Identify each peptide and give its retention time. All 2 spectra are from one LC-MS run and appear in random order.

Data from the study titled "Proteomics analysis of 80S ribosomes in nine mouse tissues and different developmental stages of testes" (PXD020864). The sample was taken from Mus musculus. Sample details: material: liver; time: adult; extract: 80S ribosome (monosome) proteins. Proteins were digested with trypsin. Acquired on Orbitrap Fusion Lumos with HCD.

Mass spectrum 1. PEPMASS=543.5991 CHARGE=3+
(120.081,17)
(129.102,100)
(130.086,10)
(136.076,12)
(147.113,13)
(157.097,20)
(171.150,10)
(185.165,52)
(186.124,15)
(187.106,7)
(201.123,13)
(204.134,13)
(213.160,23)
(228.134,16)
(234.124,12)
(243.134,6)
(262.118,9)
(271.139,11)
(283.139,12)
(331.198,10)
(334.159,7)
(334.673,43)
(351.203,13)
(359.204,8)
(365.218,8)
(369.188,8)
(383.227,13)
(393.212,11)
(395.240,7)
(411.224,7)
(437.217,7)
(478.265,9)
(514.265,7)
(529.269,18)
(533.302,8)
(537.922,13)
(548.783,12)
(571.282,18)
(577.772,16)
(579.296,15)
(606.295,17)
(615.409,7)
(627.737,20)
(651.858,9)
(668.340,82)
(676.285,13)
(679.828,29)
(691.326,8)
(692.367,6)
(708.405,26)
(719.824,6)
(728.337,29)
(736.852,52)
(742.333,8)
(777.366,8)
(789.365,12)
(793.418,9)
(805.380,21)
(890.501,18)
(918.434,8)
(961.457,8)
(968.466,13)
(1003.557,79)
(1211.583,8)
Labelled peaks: 147.113 y1, 204.134 y2, 351.203 y3, 514.265 y4, 571.282 y5, 668.340 y6, 334.673 y6²⁺, 968.466 y8, 548.783 y9²⁺, 1211.583 y10, 606.295 y10²⁺, 679.828 y11²⁺, 736.852 y12²⁺, 157.097 b1, 271.139 b2, 961.457 b7, 130.086 y1-NH3, 186.124 y2-H2O, 187.106 y2-NH3, 728.337 y12-NH3²⁺, 129.102 a1, 537.922 precursor-NH3³⁺, 234.124 internal NF-CO, 262.118 internal NF, 120.081 imm F, 136.076 imm Y
Best hit: (carb)-INFDKYHPGYFGK (prob. 90%)
Eluted at 60.7 min

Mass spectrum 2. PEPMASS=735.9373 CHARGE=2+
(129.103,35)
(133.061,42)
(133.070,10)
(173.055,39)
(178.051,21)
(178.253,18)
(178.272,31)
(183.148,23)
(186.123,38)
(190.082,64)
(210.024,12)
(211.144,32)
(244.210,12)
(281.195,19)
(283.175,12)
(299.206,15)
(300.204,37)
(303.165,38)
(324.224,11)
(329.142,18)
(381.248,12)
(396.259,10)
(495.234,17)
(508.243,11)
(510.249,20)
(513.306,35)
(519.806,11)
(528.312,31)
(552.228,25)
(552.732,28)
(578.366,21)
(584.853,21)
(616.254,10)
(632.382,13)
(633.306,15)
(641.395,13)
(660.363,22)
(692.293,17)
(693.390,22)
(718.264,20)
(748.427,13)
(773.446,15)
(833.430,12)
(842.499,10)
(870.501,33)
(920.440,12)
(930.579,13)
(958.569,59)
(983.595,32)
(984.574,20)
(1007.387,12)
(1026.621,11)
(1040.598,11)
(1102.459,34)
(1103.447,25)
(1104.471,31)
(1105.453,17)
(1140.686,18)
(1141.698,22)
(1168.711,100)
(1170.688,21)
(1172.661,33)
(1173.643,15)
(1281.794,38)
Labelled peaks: 133.061 y1, 190.082 y2, 303.165 y3, 513.306 y5, 1172.661 y12, 186.123 b2, 299.206 b3, 396.259 b4, 748.427 b8, 958.569 b10, 528.312 b11²⁺, 1168.711 b12, 584.853 b12²⁺, 1281.794 b13, 641.395 b13²⁺, 173.055 y2-NH3, 281.195 b3-H2O, 519.806 b11-NH3²⁺, 930.579 a10, 183.148 internal LP-CO, 211.144 internal LP, 381.248 internal PIIG
Best hit: GKLPPGPTPLPIIGN (prob. 99%)
Eluted at 62.5 min